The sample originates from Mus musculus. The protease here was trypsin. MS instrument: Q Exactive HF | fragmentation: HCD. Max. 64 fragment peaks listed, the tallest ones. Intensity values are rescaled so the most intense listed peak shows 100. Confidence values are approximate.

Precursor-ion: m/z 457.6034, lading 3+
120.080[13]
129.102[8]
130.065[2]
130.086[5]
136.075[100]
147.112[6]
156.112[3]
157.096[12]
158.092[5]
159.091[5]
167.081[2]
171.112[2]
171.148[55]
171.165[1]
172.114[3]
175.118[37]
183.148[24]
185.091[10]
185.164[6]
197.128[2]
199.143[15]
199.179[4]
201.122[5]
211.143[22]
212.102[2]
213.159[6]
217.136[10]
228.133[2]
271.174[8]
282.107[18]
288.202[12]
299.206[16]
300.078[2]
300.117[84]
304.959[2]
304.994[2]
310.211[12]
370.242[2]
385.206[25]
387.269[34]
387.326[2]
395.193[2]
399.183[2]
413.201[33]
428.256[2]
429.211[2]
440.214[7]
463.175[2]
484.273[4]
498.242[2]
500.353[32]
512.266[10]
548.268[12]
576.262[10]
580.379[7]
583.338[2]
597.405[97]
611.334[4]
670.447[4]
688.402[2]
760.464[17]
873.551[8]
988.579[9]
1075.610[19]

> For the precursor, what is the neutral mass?
1369.788 Da. Working: subtract the proton mass 1.00728 from the m/z, then multiply by 3.

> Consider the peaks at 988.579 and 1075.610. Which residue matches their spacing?
The gap amounts to 87.031; the matching residue is serine (S) at residue mass 87.032.

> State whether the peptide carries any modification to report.
No, none to report.

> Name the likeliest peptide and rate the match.
VVPSDLYPLVLR
Confidence in the match: firm

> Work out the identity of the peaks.
y1 175.118, y2 288.202, y3 387.269, y4 500.353, y5 597.405, y5²⁺ 299.206, y6 760.464, y7 873.551, y8 988.579, y9 1075.610, b2 199.143, b6 611.334, y1-NH3 158.092, y2-NH3 271.174, y3-NH3 370.242, y5-NH3 580.379, a2 171.148, a6 583.338, int(PS-CO) 157.096, int(PS-H2O) 167.081, int(PL-CO) 183.148, int(PS) 185.091, int(LV-CO) 185.164, int(VP) 197.128, int(PL) 211.143, int(LV) 213.159, int(PSD-H2O) 282.107, int(PSD) 300.117, int(PLV) 310.211, int(VPSD) 399.183, int(PSDL) 413.201, int(PSDLY) 576.262, imm. Y 136.075